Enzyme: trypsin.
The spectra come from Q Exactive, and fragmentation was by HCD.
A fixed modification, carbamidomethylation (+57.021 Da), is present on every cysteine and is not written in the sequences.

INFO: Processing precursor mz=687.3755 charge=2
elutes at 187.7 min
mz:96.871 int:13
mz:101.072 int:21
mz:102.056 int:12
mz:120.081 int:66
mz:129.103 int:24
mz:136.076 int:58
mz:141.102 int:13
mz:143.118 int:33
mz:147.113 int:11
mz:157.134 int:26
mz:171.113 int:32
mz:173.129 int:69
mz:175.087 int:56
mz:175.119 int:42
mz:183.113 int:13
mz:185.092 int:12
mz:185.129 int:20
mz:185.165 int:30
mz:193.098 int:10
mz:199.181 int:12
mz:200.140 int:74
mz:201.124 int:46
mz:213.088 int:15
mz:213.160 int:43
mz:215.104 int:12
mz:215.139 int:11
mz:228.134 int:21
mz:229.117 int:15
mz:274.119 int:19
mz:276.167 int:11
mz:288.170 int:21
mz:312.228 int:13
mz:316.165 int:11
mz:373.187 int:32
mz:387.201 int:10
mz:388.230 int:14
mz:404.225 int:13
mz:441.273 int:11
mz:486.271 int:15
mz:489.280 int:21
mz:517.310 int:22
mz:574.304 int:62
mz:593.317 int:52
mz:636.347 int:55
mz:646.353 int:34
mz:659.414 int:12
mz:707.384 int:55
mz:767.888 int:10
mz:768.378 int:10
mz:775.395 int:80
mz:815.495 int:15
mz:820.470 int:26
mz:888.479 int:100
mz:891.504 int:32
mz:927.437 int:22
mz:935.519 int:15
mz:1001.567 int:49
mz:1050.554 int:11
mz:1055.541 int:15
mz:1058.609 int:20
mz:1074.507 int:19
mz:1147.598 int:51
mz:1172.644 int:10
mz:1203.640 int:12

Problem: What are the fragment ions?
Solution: imm(Q) 101.072, imm(E) 102.056, a2 143.118, b2 171.113, y1 175.119, y2 276.167, b3 373.187, y3-NH3 387.201, y3 404.225, b4 486.271, y4 517.310, y9-H2O 2+ 593.317, y5 646.353, y6 775.395, y7 888.479, y8 1001.567, y9 1203.640

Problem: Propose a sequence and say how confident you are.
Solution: VAW(ox)LLEELQTR, probable

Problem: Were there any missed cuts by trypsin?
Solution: None.

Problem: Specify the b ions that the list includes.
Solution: b2, b3 and b4.

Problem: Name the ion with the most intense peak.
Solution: The peak at m/z 888.479 belongs to y7, i.e. the last 7 residues (LEELQTR), charge 1+.